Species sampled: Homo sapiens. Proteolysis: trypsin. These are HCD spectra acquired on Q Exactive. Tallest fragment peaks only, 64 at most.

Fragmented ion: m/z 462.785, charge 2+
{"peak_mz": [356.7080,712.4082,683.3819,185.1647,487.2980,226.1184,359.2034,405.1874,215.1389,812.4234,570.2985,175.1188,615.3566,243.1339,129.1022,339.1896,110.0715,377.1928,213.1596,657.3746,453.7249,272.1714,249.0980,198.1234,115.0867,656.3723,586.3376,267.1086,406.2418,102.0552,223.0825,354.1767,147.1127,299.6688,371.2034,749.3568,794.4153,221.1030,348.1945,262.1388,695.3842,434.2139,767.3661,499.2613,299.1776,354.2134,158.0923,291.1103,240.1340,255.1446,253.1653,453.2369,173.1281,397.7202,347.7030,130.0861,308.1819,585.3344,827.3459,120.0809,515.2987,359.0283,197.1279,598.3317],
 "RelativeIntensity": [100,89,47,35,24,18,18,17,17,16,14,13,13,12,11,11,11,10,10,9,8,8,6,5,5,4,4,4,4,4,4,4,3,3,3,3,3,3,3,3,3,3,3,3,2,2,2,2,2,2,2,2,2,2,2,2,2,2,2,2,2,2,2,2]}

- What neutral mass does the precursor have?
  With 1.00728 as the proton mass, (m/z − 1.00728) × 2 = 923.555 Da.

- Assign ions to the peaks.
    175.12 y1
  359.20 y3
  487.30 y4
  615.36 y5
  308.18 y5++
  712.41 y6
  356.71 y6++
  406.24 y7++
  213.16 b2
  158.09 y1-NH3
  598.33 y5-NH3
  299.18 y5-H2O++
  299.67 y5-NH3++
  695.38 y6-NH3
  347.70 y6-H2O++
  348.19 y6-NH3++
  185.16 a2
  197.13 VP internal
  198.12 PQ-CO internal
  226.12 PQ internal
  354.21 PQK internal

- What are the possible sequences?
  IVPQKPSR
Match confidence: 95%

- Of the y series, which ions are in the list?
  y1, y3, y4, y5, y6 and y7.

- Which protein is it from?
  Titin (TTN, Q8WZ42), residues 10140 to 10147.

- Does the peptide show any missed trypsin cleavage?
  No.

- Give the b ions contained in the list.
  b2.